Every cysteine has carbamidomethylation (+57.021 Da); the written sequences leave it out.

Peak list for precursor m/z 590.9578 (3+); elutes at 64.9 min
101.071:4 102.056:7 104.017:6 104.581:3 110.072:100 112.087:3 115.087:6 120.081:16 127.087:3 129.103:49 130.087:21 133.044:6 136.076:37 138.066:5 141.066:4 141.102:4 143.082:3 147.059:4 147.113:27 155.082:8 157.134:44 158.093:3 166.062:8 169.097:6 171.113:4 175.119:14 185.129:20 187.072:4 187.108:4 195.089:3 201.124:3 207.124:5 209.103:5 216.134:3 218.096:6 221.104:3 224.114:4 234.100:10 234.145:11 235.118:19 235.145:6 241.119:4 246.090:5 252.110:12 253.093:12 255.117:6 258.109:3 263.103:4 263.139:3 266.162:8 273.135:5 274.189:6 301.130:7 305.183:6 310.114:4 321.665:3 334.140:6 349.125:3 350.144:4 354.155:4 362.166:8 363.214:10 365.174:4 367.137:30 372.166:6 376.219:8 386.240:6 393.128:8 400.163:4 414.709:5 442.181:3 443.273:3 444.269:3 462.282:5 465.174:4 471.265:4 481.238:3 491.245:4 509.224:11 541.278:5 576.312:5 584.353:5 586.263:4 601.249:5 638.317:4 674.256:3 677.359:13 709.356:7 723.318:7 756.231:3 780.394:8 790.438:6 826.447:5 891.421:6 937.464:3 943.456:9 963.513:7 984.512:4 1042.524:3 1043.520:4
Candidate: GGHDPHKVYAAFDAASK [0.99]
Modified residues: none; Molecular formula: C79H115N23O24; Bond coverage: 13 of 16; Neutral mass: 1769.852 Da
Interpreted peaks:
  147.113 y_1
  234.145 y_2
  305.183 y_3
  376.219 y_4
  491.245 y_5
  638.317 y_6
  709.356 y_7
  780.394 y_8
  943.456 y_9
  1042.524 y_10
  252.110 b_3
  367.137 b_4
  601.249 b_6
  301.130 b_6++
  365.174 b_7++
  414.709 b_8++
  129.103 y_1-H2O
  130.087 y_1-NH3
  216.134 y_2-H2O
  234.100 b_3-H2O
  349.125 b_4-H2O
  224.114 a_3
  115.087 AA-CO internal
  143.082 AA internal
  187.072 DA internal
  195.089 GH internal
  207.124 PH-CO internal
  235.118 PH internal
  235.145 VY-CO internal
  253.093 HD internal
  258.109 DAA internal
  263.103 FD internal
  263.139 VY internal
  266.162 HK internal
  310.114 GHD internal
  334.140 AFD internal
  350.144 HDP internal
  363.214 PHK internal
  462.282 PHKV internal
  110.072 imm(H)
  120.081 imm(F)
  136.076 imm(Y)
  1043.520 y_10 13C

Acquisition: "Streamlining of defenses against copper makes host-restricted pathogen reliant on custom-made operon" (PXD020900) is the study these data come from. Sample organism: Bordetella bronchiseptica. French press lysis; ultracentrifugation into soluble and insoluble fractions; short SDS-PAGE stacking, one gel slice per sample, in-gel trypsin digestion; nanoLC C18 500 mm, 170 min gradient; Q Exactive HCD top-15 DDA. Recorded for this sample: material: cells; medium: Stainer-Scholte medium. The peptides result from digestion with trypsin. The mass spectrometer was Q Exactive.